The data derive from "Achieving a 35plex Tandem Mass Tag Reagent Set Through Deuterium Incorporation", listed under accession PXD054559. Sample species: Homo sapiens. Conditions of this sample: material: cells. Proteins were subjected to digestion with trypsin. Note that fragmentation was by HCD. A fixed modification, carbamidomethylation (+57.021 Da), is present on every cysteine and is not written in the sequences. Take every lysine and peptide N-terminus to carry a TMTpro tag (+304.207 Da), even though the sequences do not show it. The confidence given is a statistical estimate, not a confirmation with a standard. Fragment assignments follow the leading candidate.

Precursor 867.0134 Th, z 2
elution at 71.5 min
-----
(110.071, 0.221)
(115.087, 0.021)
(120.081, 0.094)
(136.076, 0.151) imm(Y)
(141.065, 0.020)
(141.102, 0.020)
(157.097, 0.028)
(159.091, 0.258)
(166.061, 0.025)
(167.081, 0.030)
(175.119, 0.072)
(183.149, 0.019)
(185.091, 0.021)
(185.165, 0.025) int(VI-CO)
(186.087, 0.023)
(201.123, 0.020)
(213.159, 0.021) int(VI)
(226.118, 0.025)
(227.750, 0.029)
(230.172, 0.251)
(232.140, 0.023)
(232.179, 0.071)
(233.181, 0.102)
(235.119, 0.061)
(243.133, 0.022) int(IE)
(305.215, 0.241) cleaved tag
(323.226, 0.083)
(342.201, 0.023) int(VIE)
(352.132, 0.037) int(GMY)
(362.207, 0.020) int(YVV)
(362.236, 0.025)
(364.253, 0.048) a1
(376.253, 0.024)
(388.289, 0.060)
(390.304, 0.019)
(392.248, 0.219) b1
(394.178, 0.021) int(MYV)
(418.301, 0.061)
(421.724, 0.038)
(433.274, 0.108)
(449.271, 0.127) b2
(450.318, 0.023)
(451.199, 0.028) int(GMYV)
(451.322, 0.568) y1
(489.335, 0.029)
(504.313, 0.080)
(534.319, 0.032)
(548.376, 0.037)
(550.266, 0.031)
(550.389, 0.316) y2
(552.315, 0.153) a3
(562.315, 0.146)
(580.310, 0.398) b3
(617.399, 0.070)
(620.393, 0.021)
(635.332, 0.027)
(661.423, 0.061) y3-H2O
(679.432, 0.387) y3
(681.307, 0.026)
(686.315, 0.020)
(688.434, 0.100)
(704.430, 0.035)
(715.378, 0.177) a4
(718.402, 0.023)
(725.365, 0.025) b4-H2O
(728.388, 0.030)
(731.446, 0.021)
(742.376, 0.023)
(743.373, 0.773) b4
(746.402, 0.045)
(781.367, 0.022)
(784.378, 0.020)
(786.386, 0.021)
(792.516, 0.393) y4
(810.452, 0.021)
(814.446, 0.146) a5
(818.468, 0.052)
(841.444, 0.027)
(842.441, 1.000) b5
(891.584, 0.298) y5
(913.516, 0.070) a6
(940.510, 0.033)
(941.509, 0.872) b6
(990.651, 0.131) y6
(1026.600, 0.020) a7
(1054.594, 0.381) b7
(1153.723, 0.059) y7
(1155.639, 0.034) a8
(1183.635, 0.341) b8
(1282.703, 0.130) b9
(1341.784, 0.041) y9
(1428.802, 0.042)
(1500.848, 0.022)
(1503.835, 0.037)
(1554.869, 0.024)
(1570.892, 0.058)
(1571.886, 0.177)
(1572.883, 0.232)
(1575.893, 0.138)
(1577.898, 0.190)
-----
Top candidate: SGMYVVIEVK
Confidence: 99%
Mods: only the fixed ones; Chemical formula: C67[13C]14H135N13[15N]4O21S; Precursor error: +1.9 ppm; Backbone bonds with an ion: 9 of 9; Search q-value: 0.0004; Source protein: Gamma-glutamylcyclotransferase (GGCT, O75223); Species: Homo sapiens; Precursor neutral mass: 1732.012 Da